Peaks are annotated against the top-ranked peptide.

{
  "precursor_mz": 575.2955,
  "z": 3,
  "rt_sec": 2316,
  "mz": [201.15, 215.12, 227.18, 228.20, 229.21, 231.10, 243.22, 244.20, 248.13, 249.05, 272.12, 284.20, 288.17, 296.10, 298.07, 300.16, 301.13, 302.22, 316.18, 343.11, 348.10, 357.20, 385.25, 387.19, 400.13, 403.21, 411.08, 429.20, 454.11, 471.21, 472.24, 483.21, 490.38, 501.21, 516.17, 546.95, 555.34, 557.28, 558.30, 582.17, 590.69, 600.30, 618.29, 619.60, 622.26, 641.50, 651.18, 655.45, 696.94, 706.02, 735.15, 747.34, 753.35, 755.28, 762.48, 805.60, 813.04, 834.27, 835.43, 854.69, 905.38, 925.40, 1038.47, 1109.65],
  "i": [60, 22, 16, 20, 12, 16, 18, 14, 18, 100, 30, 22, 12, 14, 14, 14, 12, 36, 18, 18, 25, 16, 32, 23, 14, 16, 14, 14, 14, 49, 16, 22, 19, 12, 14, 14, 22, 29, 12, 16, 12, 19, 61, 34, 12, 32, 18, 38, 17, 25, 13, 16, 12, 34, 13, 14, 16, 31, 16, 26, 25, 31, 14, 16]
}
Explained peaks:
| m/z | ion |
|---|---|
| 471.21 | y4 |
| 600.30 | y5 +E |
| 747.34 | y6 +F |
| 834.27 | y7 +S |
| 905.38 | y8 +A |
| 590.69 | y11++ +GSM |
| 641.50 | y12++ +T |
| 706.02 | y13++ +E |
| 762.48 | y14++ +L |
| 201.15 | b2 +LS |
| 357.20 | y3-NH3 |
| 296.10 | b3-H2O |
| 618.29 | b12-H2O++ |
| 472.24 | y4 isotope |
| 835.43 | y7 isotope |
ID: LSLETGSMASFEPARK
Reliability: confident
Lower-ranked matches: nothing close
Molecular formula: C74H122N20O25S
Theoretical neutral mass: 1722.8611 Da
Error: +2.1 ppm
Share of listed intensity explained: 28%
Backbone bonds with an ion: 9 of 15
From protein: Uncharacterized N-acetyltransferase YsnE (ysnE, P94562)
Protein positions: 107-122
Organism: Bacillus subtilis
Precursor neutral mass: 1722.865 Da
Residues whose order the peaks leave open: L1-S2, G6-M8, P13-K16

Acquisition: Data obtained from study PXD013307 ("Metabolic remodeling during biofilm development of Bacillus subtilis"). Species sampled: Bacillus subtilis subsp. subtilis NCIB 3610 = ATCC 6051 = DSM 10. Conditions of this sample: strain: NCIB 3610; material: pellicle biofilm cells; time: 28 h. The protein sample was treated with trypsin for digestion. Fragmentation was done with HCD. The fragment scans are low resolution (about ±0.5 m/z).